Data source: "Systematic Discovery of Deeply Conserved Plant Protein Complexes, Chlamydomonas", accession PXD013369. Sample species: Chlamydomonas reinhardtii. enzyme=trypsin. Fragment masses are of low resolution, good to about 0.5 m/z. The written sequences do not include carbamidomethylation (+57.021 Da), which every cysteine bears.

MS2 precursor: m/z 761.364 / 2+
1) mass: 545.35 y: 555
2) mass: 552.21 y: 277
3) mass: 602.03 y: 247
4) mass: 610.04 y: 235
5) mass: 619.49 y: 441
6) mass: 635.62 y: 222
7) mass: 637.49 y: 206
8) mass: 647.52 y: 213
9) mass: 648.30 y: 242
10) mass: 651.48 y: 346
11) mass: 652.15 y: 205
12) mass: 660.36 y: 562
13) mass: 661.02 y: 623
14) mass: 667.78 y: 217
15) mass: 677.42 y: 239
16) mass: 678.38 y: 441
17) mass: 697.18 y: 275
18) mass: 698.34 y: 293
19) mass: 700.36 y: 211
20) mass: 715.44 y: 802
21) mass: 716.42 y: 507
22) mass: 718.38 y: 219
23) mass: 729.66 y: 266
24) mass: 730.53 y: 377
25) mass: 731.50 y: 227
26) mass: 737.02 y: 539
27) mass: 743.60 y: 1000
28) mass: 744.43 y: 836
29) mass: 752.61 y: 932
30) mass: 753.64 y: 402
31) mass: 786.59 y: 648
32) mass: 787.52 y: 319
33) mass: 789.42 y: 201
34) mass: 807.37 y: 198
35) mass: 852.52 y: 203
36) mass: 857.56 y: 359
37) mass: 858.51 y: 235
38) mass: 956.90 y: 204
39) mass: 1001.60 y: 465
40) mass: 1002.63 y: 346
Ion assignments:
- y4+, 545.35
- y6+ +GL, 715.44
- y7+ +A, 786.59
- y8+ +A, 857.56
- y10+ +GS, 1001.60
- y12++ +GC, 610.04
- y13++ +T, 660.36
- b9+, 807.37
- b8-H2O+, 718.38
- b9-H2O+, 789.42
- parent-H2O++, 752.61
- y7+ isotope, 787.52
- y8+ isotope, 858.51
- y10+ isotope, 1002.63
Sequences that fit:
1. TTTGCGSAAGLQELR [99%]
Modifications: only the fixed ones
Molecular formula: C60H104N20O24S
Cleavages seen: 7 of 14
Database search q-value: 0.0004